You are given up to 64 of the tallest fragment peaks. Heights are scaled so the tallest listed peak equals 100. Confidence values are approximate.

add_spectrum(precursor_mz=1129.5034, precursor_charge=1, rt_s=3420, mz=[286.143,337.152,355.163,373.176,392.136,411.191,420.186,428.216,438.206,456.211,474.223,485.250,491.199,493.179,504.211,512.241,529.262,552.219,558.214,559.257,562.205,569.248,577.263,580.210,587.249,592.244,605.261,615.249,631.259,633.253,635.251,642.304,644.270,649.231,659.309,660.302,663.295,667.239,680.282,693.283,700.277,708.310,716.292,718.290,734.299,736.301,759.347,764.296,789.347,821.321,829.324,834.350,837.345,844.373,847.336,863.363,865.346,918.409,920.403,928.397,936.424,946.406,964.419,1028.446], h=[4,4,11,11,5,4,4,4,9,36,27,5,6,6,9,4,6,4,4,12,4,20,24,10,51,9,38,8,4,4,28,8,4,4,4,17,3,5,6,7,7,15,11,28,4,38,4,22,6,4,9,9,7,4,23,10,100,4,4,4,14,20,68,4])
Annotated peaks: 286.143 -> b3+; 373.176 -> b4+; 392.136 -> internal MME; 456.211 -> b5-H2O+; 474.223 -> b5+; 491.199 -> internal MMEV; 493.179 -> internal TMME; 504.211 -> internal PSSTM; 577.263 -> a6+; 587.249 -> b6-H2O+; 605.261 -> b6+; 635.251 -> internal PSSTMM; 708.310 -> a7+; 718.290 -> b7-H2O+; 736.301 -> b7+; 837.345 -> a8+; 844.373 -> y7+; 847.336 -> b8-H2O+; 865.346 -> b8+; 936.424 -> a9+; 946.406 -> b9-H2O+; 964.419 -> b9+; 1028.446 -> y9+
Best match: TPSSTMMEVF
Certainty: 99%
Other candidates: none close
PTMs: none; Chemical formula: C48H76N10O17S2; Explained intensity: 66%; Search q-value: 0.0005; Source protein: Ubiquitin-associated protein 2-like (UBAP2L, Q14157); Position in protein: 425-434; Organism: Homo sapiens; Residues whose order the peaks leave open: P2-S3

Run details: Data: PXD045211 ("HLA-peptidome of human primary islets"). Species sampled: Homo sapiens. Sample details: material: pancreatic islets; clinical group: non-diabetic donor; treatment: none (untreated); extract: HLA class I-bound peptides (W6/32 immunoprecipitation). Digestion: none; peptides measured without protease treatment. Spectra from timsTOF SCP.